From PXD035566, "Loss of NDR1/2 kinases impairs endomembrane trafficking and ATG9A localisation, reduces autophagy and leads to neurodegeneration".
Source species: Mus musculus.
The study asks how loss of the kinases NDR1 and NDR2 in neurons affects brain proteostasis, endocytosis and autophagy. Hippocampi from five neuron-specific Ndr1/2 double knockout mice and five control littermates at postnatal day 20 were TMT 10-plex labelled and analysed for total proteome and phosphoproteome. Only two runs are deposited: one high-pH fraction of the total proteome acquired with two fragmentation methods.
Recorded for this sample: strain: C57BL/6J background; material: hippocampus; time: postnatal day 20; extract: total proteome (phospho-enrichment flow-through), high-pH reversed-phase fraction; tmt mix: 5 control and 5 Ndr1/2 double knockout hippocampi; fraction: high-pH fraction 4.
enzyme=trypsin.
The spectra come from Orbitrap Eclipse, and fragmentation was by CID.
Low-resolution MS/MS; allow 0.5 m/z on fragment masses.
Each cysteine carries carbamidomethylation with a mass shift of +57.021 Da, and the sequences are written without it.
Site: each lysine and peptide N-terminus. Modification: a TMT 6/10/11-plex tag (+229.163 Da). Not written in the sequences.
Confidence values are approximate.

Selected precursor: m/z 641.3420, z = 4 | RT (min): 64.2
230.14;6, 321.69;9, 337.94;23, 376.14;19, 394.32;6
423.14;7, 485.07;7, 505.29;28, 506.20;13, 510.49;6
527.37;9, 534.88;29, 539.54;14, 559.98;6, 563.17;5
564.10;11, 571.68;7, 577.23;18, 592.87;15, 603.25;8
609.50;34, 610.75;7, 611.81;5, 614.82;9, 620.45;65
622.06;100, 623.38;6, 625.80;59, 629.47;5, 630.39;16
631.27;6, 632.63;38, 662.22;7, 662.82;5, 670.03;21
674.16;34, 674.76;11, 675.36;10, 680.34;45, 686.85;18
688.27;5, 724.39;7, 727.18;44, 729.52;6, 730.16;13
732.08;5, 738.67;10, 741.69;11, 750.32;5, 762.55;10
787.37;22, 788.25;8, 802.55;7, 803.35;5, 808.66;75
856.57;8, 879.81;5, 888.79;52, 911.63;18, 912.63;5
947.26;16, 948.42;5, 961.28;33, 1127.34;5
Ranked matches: {"GATTNICYNVLDRNVHEK": "almost certain"}
Theoretical neutral mass: 2561.3426 Da | Error: -1.4 ppm | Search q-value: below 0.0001
Fragment assignments: 321.69 is y3++; 376.14 is y1; 505.29 is y2; 539.54 is y11+++; 592.87 is y12+++; 620.45 is y8++; 630.39 is y13+++; 670.03 is y9++; 674.16 is b5; 686.85 is b16+++; 724.39 is y4-NH3; 727.18 is y10++; 787.37 is b6; 788.25 is b6 isotope; 808.66 is y11++; 888.79 is y12++; 911.63 is b14++; 947.26 is b7; 948.42 is b7 isotope; 961.28 is b15++